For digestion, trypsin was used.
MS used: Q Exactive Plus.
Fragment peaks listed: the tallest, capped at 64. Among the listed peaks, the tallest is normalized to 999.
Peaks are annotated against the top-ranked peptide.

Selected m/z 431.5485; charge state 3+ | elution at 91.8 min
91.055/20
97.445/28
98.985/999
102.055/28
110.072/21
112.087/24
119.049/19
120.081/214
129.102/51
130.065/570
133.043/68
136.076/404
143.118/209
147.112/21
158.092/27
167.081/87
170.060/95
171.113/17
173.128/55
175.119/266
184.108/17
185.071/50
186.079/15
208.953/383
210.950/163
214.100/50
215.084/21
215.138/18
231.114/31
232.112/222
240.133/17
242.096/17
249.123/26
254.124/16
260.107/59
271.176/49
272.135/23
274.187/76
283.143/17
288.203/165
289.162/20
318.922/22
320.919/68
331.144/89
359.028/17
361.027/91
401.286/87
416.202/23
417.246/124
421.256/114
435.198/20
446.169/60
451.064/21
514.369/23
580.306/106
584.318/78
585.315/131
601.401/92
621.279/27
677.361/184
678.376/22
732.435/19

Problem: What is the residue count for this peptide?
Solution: The peptide has 11 residues.

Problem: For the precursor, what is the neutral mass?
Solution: 1291.624 Da, i.e. (m/z − 1.00728) × 3.

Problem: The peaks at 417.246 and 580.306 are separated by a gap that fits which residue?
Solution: It works out to 163.060, which fits tyrosine (Y) (residue mass 163.063).

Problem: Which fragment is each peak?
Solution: 136.076 imm Y | 175.119 y1 | 143.118 a2 | 677.361 y5 | 288.203 y2 | 417.246 y3 | 580.306 y4 | 331.144 b3 | 133.043 imm C(cam) | 446.169 internal C[Carbamidomethyl]VAD | 271.176 y2-NH3 | 102.055 imm E | 158.092 y1-NH3 | 112.087 imm R-NH3 | 171.113 b2

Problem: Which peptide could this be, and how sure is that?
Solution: GIC[Carbamidomethyl]VADPYEIR [0.99]

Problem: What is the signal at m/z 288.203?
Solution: Ion y2 is the peak at m/z 288.203: the last 2 residues (IR), charge 1+.

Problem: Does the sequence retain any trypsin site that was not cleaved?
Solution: No missed cleavages.